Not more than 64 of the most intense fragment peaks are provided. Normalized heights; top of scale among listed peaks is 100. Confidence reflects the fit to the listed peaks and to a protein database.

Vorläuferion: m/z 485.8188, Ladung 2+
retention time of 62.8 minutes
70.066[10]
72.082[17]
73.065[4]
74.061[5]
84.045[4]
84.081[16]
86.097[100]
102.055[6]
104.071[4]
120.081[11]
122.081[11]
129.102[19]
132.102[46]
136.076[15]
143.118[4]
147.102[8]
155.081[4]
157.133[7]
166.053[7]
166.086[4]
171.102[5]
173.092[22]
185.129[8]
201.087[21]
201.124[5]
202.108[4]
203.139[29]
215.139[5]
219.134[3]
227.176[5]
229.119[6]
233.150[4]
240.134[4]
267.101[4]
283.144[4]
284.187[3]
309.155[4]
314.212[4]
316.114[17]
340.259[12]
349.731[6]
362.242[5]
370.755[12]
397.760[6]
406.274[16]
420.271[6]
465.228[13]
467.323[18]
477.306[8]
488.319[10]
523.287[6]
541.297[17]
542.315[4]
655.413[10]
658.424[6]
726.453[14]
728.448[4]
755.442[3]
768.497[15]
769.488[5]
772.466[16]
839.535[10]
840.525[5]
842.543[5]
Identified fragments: 132.102 y1, 203.139 y2, 842.543 y8, 655.413 b6, 768.497 b7, 839.535 b8, 420.271 b8++, 185.129 y2-H2O, 542.315 y5-NH3, 477.306 parent-NH3++, 72.082 V immonium, 84.081 K-NH3 immonium, 86.097 L/I immonium
Hits:
1. KLAVKDIAI (weak, 45%)
2. KEKVGILAI (very weak, 30%)
3. TAGKLLALAL (very weak, 10%)
4. anything else (very weak, 15%)

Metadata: The sample was taken from Homo sapiens. Recorded for this sample: strain: HMy2.C1R transfected with HLA-B*40:02; material: B lymphoblastoid cells; extract: HLA class I-bound peptides (W6/32 immunoaffinity, acid elution). Digestion protocol: none (no protease). For these measurements the instrument was Q Exactive and fragmentation was done by HCD.